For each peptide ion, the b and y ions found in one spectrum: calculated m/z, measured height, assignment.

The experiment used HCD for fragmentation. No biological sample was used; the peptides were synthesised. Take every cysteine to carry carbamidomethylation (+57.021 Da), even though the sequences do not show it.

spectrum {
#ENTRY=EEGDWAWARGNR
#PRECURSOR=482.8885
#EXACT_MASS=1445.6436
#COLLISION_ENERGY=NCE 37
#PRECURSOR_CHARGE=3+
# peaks
508.762/100 "y8++";
415.723/80 "y7++";
594.786/43 "y10++";
380.204/40 "y6++";
175.119/21 "y1+";
287.164/15 "y5++";
346.183/14 "y3+";
566.276/10 "y9++";
659.308/5 "y11++";
251.646/3 "y4++";
259.092/3 "b2+";
759.401/2 "y6+";
573.322/2 "y5+";
830.438/2 "y7+";
289.162/2 "y2+"
}

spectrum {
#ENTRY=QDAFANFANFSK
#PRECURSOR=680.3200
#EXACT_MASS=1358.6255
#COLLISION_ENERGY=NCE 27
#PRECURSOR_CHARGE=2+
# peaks
898.442/100 "y8+";
827.405/79 "y7+";
315.130/54 "b3+";
1045.510/52 "y9+";
244.093/52 "b2+";
1116.547/52 "y10+";
713.362/46 "y6+";
566.293/43 "y5+";
495.256/32 "y4+";
234.145/29 "y2+";
381.213/24 "y3+";
147.113/19 "y1+";
1231.574/15 "y11+";
462.198/9 "b4+";
523.259/4 "y9++";
533.235/4 "b5+";
794.347/4 "b7+";
558.777/4 "y10++";
414.206/3 "y7++"
}

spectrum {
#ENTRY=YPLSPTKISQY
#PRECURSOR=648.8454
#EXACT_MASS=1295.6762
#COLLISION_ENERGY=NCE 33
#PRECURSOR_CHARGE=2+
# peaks
836.451/100 "y7+";
923.483/87 "y8+";
182.081/86 "y1+";
261.123/75 "b2+";
1036.567/40 "y9+";
567.314/34 "y10++";
461.239/34 "b4+";
638.351/24 "y5+";
374.207/20 "b3+";
418.729/14 "y7++";
558.308/14 "b10++";
739.398/13 "y6+";
787.435/13 "b7+";
310.140/12 "y2+";
462.245/12 "y8++";
397.172/10 "y3+";
987.551/10 "b9+";
1133.620/10 "y10+";
900.519/9 "b8+";
659.340/7 "b6+"
}

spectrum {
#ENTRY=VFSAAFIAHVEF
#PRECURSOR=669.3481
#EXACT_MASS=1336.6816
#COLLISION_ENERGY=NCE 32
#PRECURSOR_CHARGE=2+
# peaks
247.144/100 "b2+";
1091.552/85 "y10+";
531.256/70 "y4+";
166.086/59 "y1+";
862.446/44 "y7+";
602.293/43 "y5+";
933.483/37 "y8+";
334.176/28 "b3+";
715.377/27 "y6+";
1004.520/20 "y9+";
476.250/13 "b5+";
944.499/12 "b9+";
1238.620/9 "y11+";
1172.610/8 "b11+";
405.213/6 "b4+"
}

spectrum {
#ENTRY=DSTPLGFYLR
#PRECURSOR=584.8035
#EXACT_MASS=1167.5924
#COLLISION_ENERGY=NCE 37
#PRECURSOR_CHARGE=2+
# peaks
655.356/100 "y5+";
865.493/100 "y7+";
768.440/52 "y6+";
175.119/15 "y1+";
433.250/14 "y7++";
598.335/11 "y4+";
451.266/10 "y3+";
288.203/4 "y2+";
203.066/4 "b2+";
966.541/3 "y8+";
304.114/1 "b3+";
483.774/1 "y8++"
}

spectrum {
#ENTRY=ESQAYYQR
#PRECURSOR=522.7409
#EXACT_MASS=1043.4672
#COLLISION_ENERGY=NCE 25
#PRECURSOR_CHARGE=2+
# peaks
466.241/100 "y3+";
629.304/91 "y4+";
700.341/79 "y5+";
303.178/25 "y2+";
414.704/13 "y6++";
828.400/13 "y6+";
345.140/8 "b3+";
175.119/8 "y1+";
416.178/8 "b4+";
217.082/5 "b2+";
458.220/5 "y7++";
315.156/4 "y4++";
579.241/3 "b5+";
915.432/2 "y7+";
350.674/1 "y5++";
742.304/1 "b6+"
}

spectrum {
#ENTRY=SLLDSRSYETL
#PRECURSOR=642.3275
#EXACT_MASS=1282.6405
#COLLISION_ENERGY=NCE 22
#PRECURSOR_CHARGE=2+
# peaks
1051.505/100 "b9+";
233.150/79 "y2+";
1083.532/76 "y9+";
576.780/74 "b10++";
201.123/61 "b2+";
970.448/59 "y8+";
542.269/35 "y9++";
526.256/27 "b9++";
922.463/26 "b8+";
1152.553/24 "b10+";
855.421/19 "y7+";
314.207/18 "b3+";
132.102/16 "y1+";
429.234/8 "b4+";
362.192/8 "y3+";
759.400/6 "b7+";
672.367/5 "b6+";
768.389/4 "y6+";
612.288/3 "y5+";
598.812/3 "y10++";
525.255/2 "y4+"
}